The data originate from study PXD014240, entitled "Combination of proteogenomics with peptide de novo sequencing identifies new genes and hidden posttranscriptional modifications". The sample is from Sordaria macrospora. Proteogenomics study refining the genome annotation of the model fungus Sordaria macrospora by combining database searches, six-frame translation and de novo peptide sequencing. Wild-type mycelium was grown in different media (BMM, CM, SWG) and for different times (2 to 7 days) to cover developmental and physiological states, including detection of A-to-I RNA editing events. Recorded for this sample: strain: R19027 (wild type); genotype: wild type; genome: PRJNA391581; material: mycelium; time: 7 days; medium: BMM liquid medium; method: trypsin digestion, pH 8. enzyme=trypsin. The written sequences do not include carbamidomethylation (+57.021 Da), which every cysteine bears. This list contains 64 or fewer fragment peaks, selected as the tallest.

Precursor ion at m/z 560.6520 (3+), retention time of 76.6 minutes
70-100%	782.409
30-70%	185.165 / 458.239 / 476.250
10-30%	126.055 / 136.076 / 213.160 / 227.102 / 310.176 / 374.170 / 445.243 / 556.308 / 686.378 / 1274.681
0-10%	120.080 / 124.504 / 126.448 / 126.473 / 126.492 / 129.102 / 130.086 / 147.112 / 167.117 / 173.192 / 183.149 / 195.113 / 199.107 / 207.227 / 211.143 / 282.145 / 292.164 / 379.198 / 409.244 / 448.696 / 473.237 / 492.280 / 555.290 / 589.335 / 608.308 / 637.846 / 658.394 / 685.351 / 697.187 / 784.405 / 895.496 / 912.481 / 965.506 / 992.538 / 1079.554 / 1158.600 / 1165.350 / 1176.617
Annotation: 120.080 is imm F, 129.102 is y1-H2O, 130.086 is y1-NH3, 136.076 is imm Y, 147.112 is y1, 167.117 is internal-PP-CO, 183.149 is internal-IP-CO, 185.165 is a2, 195.113 is internal-PP, 199.107 is internal-PE-CO, 211.143 is internal-IP, 213.160 is b2, 227.102 is internal-PE, 282.145 is internal-PPS, 292.164 is y2-H2O, 310.176 is y2, 374.170 is internal-PEF, 379.198 is internal-PPPS, 409.244 is y3, 473.237 is internal-PEFV, 476.250 is internal-PPPPS, 492.280 is internal-PPSPL, 556.308 is y4, 589.335 is internal-PPPSPL, 685.351 is y5, 782.409 is y6, 895.496 is y7, 992.538 is y8, 1158.600 is y10-H2O, 1176.617 is y10
Peptide matches: {"VIPPPPSPLPEFVYK": "confident, 99%"}
Mods: none; Theoretical neutral mass: 1678.9334 Da; Species: Sordaria macrospora; Observed mass: 1678.934 Da; Order taken from the database: V1-I2, P6-S7